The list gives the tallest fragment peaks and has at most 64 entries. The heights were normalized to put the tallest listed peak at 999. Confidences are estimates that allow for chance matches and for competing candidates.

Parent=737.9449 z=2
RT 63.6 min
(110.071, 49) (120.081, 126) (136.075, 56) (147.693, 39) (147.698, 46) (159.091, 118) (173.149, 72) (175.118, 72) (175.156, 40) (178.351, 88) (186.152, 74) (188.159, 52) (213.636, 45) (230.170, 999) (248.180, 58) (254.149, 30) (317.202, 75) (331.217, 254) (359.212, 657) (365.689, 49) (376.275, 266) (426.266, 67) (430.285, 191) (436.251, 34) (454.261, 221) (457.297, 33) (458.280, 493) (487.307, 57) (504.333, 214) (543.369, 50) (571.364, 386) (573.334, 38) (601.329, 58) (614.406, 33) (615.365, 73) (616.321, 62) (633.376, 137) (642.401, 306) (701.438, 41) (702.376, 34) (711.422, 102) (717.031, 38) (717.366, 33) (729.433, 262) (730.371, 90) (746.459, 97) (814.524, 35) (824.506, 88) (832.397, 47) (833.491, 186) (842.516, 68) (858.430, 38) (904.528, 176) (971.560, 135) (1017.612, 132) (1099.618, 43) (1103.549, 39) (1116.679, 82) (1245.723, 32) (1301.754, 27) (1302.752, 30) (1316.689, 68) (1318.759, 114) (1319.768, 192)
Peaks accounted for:
whole tag	230.170
a1+	331.217
b1+	359.212
y1+	376.275
a2+	430.285
b2+	458.280
y2-NH3+	487.307
y2+	504.333
a3+	543.369
b3+	571.364
a4+	614.406
y3-H2O+	615.365
y3+	633.376
b4+	642.401
a5+	701.438
b5-H2O+	711.422
b5+	729.433
y4+	746.459
a6+	814.524
b6-H2O+	824.506
y5+	833.491
b6+	842.516
y6+	904.528
b7+	971.560
y7+	1017.612
b8+	1099.618
y8+	1116.679
Match: (tmt)-EVLASLEQK(tmt)
Certainty: high, 99%
Elemental formula: C60[13C]8H117N13[15N]2O20
Calculated monoisotopic mass: 1473.8808 Da
Intensity explained: 70%
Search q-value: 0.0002
Protein match: Actin filament-associated protein 1-like 2 (AFAP1L2, Q8N4X5)
Location: 707-715
Organism: Homo sapiens
Precursor neutral mass: 1473.875 Da
Order taken from the database: none

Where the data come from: Species listed for the study: Homo sapiens and Mus musculus. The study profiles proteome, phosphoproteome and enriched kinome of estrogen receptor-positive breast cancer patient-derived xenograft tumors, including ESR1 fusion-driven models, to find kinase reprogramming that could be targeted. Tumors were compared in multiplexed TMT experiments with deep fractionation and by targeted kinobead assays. Conditions of this sample: material: patient-derived xenograft tumor; clinical group: ER-positive breast cancer; fraction: 05. Protease used: trypsin. Data were collected with HCD fragmentation on LTQ Orbitrap.